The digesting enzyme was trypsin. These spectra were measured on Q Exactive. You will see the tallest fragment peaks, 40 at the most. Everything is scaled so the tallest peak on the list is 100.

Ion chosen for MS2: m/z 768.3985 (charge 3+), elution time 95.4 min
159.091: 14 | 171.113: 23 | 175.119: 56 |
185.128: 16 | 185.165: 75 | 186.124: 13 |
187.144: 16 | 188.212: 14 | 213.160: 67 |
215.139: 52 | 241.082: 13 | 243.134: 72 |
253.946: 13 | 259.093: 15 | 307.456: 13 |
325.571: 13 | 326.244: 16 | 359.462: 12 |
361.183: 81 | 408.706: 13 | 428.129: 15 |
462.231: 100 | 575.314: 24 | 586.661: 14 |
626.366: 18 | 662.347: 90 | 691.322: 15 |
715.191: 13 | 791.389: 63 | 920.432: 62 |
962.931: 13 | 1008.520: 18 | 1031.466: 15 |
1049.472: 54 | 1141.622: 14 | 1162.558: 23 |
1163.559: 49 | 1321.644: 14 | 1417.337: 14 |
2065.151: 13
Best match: VIIWNTTDVVLEEESITGER (99%)
PTMs: none; Chemical formula: C101H163N25O36; Calculated monoisotopic mass: 2302.1693 Da; Error: +1.9 ppm; Explained intensity: 75%; Cleavages seen: 12 of 19; Observed mass: 2302.174 Da
Assigned peaks: 159.091: immonium W; 175.119: y1; 185.165: a2; 187.144: internal-IT-CO; 213.160: b2; 215.139: internal-IT; 241.082: internal-EE-H2O; 243.134: internal-LE; 259.093: internal-EE; 326.244: b3; 361.183: y3; 462.231: y4; 575.314: y5; 626.366: b5; 662.347: y6; 791.389: y7; 920.432: y8; 1031.466: y9-H2O; 1049.472: y9; 1141.622: b10; 1162.558: y10